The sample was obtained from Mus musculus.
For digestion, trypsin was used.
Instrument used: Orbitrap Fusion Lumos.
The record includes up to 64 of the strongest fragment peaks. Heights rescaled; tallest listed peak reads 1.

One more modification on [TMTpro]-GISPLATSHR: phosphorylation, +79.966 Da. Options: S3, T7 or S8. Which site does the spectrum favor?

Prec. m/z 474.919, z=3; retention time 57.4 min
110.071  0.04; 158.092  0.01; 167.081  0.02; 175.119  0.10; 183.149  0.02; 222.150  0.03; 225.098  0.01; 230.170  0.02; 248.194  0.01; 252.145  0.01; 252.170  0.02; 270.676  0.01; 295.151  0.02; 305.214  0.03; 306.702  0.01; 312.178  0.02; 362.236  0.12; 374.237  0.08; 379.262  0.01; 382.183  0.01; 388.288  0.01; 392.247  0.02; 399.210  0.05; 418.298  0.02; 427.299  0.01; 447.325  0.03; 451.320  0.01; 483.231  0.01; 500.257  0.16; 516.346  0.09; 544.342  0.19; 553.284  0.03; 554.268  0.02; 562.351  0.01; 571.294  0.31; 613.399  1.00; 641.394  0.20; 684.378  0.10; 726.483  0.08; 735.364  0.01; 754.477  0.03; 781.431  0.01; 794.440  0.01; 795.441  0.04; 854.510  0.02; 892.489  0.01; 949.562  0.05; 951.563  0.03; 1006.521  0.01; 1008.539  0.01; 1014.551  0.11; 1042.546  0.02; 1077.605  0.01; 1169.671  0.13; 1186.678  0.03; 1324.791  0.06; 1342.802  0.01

Localized to S3: [TMTpro]-GIS[Phospho]PLATSHR. On the basis of y4 at 500.257, y5 at 571.294 and y6 at 684.378, the site that fits is S3, not T7. Checked against y4 at 500.257, y5 at 571.294 and y6 at 684.378: S3 fits, no fit for S8.

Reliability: 99%
Peak identities:
imm H 110.071
y1-NH3 158.092
y1 175.119
int. SH 225.098
y2-NH3 295.151
intact tag 305.214
y2 312.178
b1 362.236
y3-NH3 382.183
y3 399.210
a2 447.325
y4-NH3 483.231
y4 500.257
b3-H3PO4 544.342
y5-H2O 553.284
y5-NH3 554.268
y5 571.294
b4-H3PO4 641.394
y6 684.378
b5-H3PO4 754.477
y7 781.431
b7-H2O 1006.521